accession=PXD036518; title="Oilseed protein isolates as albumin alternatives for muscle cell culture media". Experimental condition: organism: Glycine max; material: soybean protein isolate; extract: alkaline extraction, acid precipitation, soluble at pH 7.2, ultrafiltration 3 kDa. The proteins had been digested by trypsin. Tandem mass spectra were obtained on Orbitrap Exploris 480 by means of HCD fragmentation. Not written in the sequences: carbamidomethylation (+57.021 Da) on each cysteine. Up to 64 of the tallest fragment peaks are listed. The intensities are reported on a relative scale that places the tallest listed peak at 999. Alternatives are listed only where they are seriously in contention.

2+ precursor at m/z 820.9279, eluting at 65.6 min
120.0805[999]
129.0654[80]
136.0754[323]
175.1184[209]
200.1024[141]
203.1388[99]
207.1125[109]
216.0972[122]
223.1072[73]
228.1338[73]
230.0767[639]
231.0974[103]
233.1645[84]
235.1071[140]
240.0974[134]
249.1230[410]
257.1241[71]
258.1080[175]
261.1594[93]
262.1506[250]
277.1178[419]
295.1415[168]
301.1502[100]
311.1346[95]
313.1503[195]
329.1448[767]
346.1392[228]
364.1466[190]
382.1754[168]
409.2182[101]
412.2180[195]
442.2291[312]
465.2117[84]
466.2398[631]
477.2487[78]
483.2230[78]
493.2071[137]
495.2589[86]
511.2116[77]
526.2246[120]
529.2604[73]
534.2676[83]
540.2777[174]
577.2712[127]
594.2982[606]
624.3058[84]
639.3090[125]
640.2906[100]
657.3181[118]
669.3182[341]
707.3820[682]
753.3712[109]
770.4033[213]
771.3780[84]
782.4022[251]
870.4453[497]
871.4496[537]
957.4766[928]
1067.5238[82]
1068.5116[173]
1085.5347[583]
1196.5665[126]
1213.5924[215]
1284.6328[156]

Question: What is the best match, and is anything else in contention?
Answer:
- DNVISQIPSQVQELA | 99%

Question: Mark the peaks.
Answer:
| m/z | ion |
|---|---|
| 203.1388 | y2 |
| 230.0767 | b2 |
| 295.1415 | internal-PSQ-H2O |
| 301.1502 | a3 |
| 311.1346 | b3-H2O |
| 313.1503 | internal-PSQ |
| 329.1448 | b3 |
| 412.2180 | internal-PSQV |
| 442.2291 | b4 |
| 529.2604 | b5 |
| 540.2777 | internal-PSQVQ |
| 639.3090 | b6-H2O |
| 640.2906 | b6-NH3 |
| 657.3181 | b6 |
| 669.3182 | internal-PSQVQE |
| 753.3712 | b7-NH3 |
| 770.4033 | b7 |
| 871.4496 | y8 |

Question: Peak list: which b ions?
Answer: b2, b3, b4, b5, b6 and b7.

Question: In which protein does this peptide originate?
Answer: Beta-conglycinin alpha subunit 1 (CG-3, P0DO16, Glycine max), residues 544 to 558 (shared; other genes: 11).

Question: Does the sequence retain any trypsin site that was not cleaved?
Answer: Zero missed sites.

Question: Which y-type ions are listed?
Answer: y2 and y8.